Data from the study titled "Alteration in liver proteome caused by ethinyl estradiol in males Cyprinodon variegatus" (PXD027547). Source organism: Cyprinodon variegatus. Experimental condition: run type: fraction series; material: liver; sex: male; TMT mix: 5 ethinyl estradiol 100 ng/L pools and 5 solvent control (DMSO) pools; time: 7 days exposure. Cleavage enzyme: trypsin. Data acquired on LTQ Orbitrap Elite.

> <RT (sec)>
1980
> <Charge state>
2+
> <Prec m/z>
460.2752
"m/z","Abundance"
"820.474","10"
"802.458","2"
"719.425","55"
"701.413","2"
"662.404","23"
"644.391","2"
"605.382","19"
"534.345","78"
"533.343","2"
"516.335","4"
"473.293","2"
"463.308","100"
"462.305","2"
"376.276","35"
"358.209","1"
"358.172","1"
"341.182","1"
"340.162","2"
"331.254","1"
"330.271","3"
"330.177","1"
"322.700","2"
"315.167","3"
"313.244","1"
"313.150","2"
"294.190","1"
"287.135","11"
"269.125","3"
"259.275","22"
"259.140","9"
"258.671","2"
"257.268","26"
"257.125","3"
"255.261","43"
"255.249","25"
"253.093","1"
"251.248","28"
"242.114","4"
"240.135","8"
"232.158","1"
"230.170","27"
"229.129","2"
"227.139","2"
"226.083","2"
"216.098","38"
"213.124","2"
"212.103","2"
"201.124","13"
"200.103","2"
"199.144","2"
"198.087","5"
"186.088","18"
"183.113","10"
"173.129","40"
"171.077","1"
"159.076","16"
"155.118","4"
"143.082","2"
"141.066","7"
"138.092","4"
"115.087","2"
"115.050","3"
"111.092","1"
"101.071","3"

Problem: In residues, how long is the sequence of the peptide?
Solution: 8 residues.

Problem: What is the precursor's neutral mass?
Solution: 918.536 Da, calculated as (m/z − 1.00728) × 2.

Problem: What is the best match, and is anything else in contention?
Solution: VTGGAASK[+229.1629]
Certainty: confident

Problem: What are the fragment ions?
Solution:
115.05	internal GG
115.09	internal AA-CO
141.07	internal TG-H2O
143.08	internal AA
159.08	internal TG
173.13	a2
183.11	b2-H2O
186.09	internal GGA
198.09	internal TGG-H2O
200.10	internal GAA
201.12	b2
216.10	internal TGG
230.17	cleaved tag
240.14	b3-H2O
257.13	internal GGAA
287.14	internal TGGA
294.19	y4-H2O++
315.17	b4
322.70	y5-H2O++
376.28	y1
463.31	y2
516.34	y3-H2O
534.35	y3
605.38	y4
644.39	y5-H2O
662.40	y5
701.41	y6-H2O
719.43	y6
802.46	y7-H2O
820.47	y7

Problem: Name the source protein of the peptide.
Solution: Large ribosomal subunit protein uL29 (A0A3Q2D712), residues 38 to 45 (other genes whose proteins hold it: 1).

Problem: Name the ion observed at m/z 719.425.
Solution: The ion observed at m/z 719.425 is y6. It represents the last 6 residues (GGAASK), charge 1+.

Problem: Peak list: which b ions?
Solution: b2 and b4.